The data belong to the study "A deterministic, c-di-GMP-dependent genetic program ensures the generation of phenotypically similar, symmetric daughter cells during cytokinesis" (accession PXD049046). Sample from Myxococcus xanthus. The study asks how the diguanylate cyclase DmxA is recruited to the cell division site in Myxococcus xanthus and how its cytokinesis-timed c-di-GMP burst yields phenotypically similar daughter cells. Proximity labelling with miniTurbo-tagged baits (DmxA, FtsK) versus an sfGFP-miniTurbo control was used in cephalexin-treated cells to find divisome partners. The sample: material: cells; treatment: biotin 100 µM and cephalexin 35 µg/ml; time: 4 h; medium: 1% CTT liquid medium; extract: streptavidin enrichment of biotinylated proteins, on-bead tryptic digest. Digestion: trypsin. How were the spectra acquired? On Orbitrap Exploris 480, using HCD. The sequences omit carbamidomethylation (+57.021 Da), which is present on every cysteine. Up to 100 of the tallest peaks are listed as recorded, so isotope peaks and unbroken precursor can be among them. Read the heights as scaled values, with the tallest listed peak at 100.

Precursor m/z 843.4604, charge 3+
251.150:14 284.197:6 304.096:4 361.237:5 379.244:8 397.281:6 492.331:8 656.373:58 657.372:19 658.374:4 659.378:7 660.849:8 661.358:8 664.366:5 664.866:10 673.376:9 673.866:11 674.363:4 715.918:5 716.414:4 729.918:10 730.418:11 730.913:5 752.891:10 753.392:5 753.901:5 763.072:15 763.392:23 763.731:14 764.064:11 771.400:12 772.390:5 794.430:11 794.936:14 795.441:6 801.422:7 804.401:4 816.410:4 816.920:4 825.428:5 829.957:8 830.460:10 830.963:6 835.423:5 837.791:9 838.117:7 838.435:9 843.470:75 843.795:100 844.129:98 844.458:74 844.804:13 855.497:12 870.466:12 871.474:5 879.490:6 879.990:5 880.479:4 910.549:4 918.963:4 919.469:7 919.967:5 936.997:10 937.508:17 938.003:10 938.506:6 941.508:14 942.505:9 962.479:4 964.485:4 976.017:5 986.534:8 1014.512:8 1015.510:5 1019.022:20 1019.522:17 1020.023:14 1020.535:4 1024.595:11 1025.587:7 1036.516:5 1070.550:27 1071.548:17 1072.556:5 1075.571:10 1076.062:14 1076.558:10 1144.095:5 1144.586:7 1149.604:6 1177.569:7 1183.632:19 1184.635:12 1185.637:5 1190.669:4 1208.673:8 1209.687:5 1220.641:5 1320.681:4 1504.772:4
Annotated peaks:
  656.373 y6
  771.400 y7
  870.466 y8
  941.508 y9
  1070.550 y10
  1183.632 y11
  1320.681 y12
  660.849 y12²⁺
  1504.772 y14
  752.891 y14²⁺
  918.963 y17²⁺
  1019.022 y19²⁺
  1075.571 y20²⁺
  1144.095 y21²⁺
  763.072 y21³⁺
  379.244 b3
  492.331 b4
  910.549 b8
  1024.595 b9
  1208.673 b11
  673.376 b12²⁺
  729.918 b13²⁺
  794.430 b14²⁺
  829.957 b15²⁺
  879.490 b16²⁺
  936.997 b17²⁺
  361.237 b3-H2O
  1190.669 b11-H2O
  664.366 b12-H2O²⁺
  664.866 b12-NH3²⁺
  837.791 parent-NH3³⁺
  251.150 int LH
  657.372 y6 isotope
  658.374 y6 2nd isotope
  730.418 b13²⁺ isotope
  730.913 b13²⁺ 2nd isotope
  753.392 y14²⁺ isotope
  753.901 y14²⁺ 2nd isotope
  794.936 b14²⁺ isotope
  795.441 b14²⁺ 2nd isotope
  830.460 b15²⁺ isotope
  830.963 b15²⁺ 2nd isotope
  871.474 y8 isotope
  879.990 b16²⁺ isotope
  919.469 y17²⁺ isotope
  919.967 y17²⁺ 2nd isotope
  942.505 y9 isotope
  1019.522 y19²⁺ isotope
  1020.023 y19²⁺ 2nd isotope
  1071.548 y10 isotope
  1072.556 y10 2nd isotope
  1184.635 y11 isotope
  1185.637 y11 2nd isotope
Top candidate: KLHLSLAFNPSHLEAVDPVVEGR, probability 99%
PTMs: none
Calculated monoisotopic mass: 2527.3547 Da
Bond coverage: 13 of 22
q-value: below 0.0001
Observed mass: 2527.359 Da
Probable second peptide in the scan: DMGYAYMPIADALAGK (2+), giving b3 304.096, y9 855.497, y10 986.534, y11 1149.604, y12 1220.641